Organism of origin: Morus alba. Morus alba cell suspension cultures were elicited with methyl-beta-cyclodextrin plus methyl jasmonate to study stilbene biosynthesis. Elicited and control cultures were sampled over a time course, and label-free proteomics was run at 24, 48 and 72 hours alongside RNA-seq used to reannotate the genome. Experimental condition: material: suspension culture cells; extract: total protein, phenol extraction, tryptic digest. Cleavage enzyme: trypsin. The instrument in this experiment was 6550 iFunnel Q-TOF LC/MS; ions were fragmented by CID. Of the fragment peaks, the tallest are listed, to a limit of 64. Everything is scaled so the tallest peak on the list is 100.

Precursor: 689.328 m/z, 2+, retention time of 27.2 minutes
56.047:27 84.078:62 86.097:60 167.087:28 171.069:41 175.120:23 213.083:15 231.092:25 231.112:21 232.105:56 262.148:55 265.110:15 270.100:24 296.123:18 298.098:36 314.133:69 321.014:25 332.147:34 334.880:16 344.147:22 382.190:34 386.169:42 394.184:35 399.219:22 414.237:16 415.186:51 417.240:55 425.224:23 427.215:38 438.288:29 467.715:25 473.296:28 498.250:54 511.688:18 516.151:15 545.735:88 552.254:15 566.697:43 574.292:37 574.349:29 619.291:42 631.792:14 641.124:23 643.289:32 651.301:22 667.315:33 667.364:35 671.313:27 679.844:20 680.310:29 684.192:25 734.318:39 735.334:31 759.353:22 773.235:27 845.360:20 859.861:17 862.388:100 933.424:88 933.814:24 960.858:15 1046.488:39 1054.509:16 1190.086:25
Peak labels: y7 (862.388), y8 (933.424), b3-H2O (314.133), Imm-L/I (86.097), y2 (262.148), b5-H2O (498.250), y6 (734.318), b4-H2O (427.215), y10++ (574.292), b3 (332.147), p-H2O++ (680.310), y1 (175.120), b7 (759.353), y7-NH3 (845.360), int(TLAQ) (414.237)
Peptide matches:
* ETTLAQDDEISR	0.99
Monoisotopic mass: 1376.6420 Da
Share of listed intensity explained: 32%
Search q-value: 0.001
Residues whose order the peaks leave open: E1-T2, D8-I10